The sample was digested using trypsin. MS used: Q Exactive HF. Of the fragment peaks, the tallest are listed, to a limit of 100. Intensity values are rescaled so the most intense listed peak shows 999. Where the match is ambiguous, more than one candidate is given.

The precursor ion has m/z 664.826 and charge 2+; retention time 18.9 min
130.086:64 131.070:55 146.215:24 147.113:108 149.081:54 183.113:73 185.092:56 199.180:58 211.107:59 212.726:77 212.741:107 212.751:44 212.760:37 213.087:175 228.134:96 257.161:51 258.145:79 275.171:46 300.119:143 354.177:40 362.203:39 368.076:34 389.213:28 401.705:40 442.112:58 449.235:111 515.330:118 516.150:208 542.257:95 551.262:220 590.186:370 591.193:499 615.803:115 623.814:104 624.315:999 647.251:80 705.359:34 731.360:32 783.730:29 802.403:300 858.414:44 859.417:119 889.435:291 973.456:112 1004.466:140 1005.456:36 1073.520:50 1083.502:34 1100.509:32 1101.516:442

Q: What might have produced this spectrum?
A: {"LNPDSPQQSSQK": "99%"}

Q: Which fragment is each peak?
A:
130.086	y_1-17
147.113	y_1
211.107	b_2-17
228.134	b_2
257.161	y_2-18
258.145	y_2-17
275.171	y_2
300.119	int PDS
354.177	int PQQ
362.203	y_3
401.705	y_7^2
449.235	y_4
542.257	y_10-18^2
551.262	y_10^2
705.359	y_6
802.403	y_7
889.435	y_8
1004.466	y_9
1083.502	y_10-18
1101.516	y_10

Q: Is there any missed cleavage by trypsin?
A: There are none.

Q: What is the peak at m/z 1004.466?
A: Peak at m/z 1004.466, assigned y_9: the last 9 residues (DSPQQSSQK), charge 1+.

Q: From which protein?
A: Holliday junction recognition protein (Hjurp, Q6PG16), residues 598 to 609; number of other genes with the same peptide: 1.

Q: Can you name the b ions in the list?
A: b2.